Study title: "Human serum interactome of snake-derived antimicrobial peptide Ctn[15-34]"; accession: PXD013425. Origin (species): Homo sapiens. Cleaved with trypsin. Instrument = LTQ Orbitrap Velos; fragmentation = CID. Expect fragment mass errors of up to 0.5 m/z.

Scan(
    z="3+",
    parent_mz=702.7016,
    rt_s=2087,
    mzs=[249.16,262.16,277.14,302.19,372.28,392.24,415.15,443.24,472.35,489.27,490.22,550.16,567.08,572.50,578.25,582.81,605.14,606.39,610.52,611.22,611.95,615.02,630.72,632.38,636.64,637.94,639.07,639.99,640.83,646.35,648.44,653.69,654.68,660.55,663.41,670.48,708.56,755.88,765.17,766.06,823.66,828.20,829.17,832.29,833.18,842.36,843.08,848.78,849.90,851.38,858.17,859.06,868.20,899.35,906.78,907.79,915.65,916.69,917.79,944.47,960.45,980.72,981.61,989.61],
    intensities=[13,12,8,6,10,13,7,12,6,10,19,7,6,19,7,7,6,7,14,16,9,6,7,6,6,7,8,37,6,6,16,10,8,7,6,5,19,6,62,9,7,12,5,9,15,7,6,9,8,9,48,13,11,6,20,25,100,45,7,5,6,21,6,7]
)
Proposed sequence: YLDWIHGHIRDKEAPQK, high
Modified residues: none | Molecular formula: C96H144N28O26 | Precursor mass error: +1.1 ppm | Share of listed intensity explained: 46% | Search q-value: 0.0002 | Protein's organism: Homo sapiens
Assigned peaks:
y3 372.28
y4 443.24
y11(2+) 639.99
y12(2+) 708.56
y13(2+) 765.17
y14(2+) 858.17
y15(2+) 915.65
b2 277.14
b3 392.24
b4 578.25
b10(2+) 646.35
b13(2+) 832.29
b14(2+) 868.20
b16(2+) 980.72
a2 249.16
y5 or y14(3+) 572.50